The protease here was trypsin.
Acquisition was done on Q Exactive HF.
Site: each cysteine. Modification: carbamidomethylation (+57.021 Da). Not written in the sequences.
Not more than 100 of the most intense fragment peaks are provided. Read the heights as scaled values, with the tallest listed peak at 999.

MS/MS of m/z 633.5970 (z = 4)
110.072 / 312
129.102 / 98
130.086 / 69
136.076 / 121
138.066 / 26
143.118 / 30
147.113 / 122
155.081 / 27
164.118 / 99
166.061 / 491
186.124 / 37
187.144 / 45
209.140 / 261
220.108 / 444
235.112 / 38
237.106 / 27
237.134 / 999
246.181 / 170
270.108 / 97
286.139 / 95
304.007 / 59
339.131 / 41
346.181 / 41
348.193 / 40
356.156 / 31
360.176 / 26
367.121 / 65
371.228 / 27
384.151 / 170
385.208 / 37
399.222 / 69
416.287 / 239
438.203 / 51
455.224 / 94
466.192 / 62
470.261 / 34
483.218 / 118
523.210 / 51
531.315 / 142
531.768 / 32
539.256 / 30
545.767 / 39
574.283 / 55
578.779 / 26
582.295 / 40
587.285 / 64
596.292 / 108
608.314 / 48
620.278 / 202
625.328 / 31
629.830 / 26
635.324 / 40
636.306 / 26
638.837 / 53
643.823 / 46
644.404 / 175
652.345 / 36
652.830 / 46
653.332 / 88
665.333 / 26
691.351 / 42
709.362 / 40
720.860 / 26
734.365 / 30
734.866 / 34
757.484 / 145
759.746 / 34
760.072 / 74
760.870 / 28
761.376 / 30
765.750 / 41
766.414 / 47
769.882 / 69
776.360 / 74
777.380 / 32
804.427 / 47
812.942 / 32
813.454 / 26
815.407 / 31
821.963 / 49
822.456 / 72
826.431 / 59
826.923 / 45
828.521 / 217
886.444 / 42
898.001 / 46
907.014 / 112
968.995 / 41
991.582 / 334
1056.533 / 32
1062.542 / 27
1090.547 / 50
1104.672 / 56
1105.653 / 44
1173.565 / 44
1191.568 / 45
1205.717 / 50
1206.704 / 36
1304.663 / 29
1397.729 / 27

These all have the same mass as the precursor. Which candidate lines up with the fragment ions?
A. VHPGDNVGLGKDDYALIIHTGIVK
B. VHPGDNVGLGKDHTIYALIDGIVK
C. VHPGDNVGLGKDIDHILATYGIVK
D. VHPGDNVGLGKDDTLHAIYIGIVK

Answer: B, VHPGDNVGLGKDHTIYALIDGIVK.

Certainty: 0.99
Peak labels: 147.113 = y1 | 246.181 = y2 | 416.287 = y4 | 531.315 = y5 | 644.404 = y6 | 757.484 = y7 | 828.521 = y8 | 991.582 = y9 | 1104.672 = y10 | 1205.717 = y11 | 821.963 = y15^2 | 907.014 = y17^2 | 765.750 = y22^3 | 237.134 = b2 | 620.278 = b6 | 360.176 = b7^2 | 776.360 = b8 | 129.102 = y1-H2O | 130.086 = y1-NH3 | 813.454 = y15-NH3^2 | 898.001 = y17-H2O^2 | 209.140 = a2 | 155.081 = PG internal | 186.124 = GK internal | 270.108 = PGD internal | 286.139 = IDG internal | 348.193 = IYA internal | 384.151 = PGDN internal | 385.208 = DGIV internal | 399.222 = LIDG internal | 483.218 = PGDNV internal | 110.072 = immonium H | 136.076 = immonium Y